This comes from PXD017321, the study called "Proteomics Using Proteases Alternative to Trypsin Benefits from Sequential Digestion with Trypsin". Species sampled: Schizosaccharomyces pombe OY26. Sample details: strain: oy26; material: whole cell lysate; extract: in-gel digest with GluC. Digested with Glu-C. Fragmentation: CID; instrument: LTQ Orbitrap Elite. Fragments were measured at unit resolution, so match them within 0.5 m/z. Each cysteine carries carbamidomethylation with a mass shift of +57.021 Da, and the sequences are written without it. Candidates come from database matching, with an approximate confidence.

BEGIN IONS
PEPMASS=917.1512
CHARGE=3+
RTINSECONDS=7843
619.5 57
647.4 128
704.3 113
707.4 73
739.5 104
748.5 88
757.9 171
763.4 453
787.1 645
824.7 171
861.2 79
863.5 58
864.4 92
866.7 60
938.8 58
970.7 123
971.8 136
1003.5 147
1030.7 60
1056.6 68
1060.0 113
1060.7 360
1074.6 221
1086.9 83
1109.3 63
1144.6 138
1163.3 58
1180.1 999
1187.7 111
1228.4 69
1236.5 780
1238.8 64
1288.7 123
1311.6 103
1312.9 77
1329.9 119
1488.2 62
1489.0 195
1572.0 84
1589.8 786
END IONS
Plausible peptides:
#1 VLGILQDPAMQAILGQARENPAALME (prob. 0.90)
Chemical formula: C119H201N33O37S2; Precursor error: +0.6 ppm; Backbone bonds with an ion: 9 of 25; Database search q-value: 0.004; Protein match: Heat shock protein sti1 homolog (sti1, Q9USI5); Organism: Schizosaccharomyces pombe; Neutral mass: 2748.432 Da; Order not fixed by the main ion series: V1-D7, P8-A12, I13-A17, P21-A22, M25-E26
Peaks accounted for:
b23²⁺: 1180.1
b24²⁺: 1236.5
b19²⁺: 1003.5
b22²⁺: 1144.6
b20²⁺: 1060.0
b7: 739.5
y9: 1030.7
b18²⁺: 938.8
b12²⁺: 619.5